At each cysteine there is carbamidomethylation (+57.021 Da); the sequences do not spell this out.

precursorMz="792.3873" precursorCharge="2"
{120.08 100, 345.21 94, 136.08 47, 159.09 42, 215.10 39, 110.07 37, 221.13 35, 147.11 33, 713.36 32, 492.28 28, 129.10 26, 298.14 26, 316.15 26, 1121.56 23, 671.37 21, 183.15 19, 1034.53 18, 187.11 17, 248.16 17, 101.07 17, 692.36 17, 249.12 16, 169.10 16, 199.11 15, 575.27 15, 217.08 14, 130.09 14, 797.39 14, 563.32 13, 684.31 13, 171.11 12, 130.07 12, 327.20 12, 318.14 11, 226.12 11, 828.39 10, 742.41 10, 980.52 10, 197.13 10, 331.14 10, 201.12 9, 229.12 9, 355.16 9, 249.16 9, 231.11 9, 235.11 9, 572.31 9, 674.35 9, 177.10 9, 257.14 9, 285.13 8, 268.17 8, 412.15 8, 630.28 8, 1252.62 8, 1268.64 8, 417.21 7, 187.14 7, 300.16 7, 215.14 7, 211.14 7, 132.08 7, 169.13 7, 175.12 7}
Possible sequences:
1. VDTFSGWVEAFPTK	0.99
Bonds covered: 10 of 13
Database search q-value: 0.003
Neutral mass: 1582.760 Da
Fragment assignments: {"120.08": "imm F", "129.10": "y1-H2O", "130.09": "y1-NH3", "147.11": "y1", "159.09": "imm W", "171.11": "PT-CO internal", "187.11": "a2", "199.11": "PT internal", "201.12": "VE-CO internal", "215.10": "b2", "217.08": "DT internal", "221.13": "TF-CO internal", "229.12": "VE internal", "231.11": "TF-H2O internal", "235.11": "FS internal", "248.16": "y2", "249.12": "TF internal", "298.14": "b3-H2O", "300.16": "VEA internal", "316.15": "b3", "327.20": "y3-H2O", "331.14": "SGW internal", "345.21": "y3", "417.21": "AFPT internal", "492.28": "y4", "563.32": "y5", "674.35": "y6-H2O", "692.36": "y6", "1034.53": "y9", "1121.56": "y10", "1268.64": "y11"}

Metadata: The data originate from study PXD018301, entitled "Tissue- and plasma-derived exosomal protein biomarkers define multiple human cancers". The study covers Homo sapiens and Mus musculus. Exosomes from conditioned media were isolated by sequential centrifugation and 100,000 xg ultracentrifugation; proteins were reduced, alkylated, and digested with LysC/trypsin, desalted on C18, and analysed by nano-LC-MS/MS on Q Exactive instruments. Sample details: strain: Pan02 (pancreatic cancer cell line); material: exosomes from cell culture supernatant; extract: sequential ultracentrifugation, tryptic digest. For digestion, trypsin was used. Fragmentation was carried out by HCD.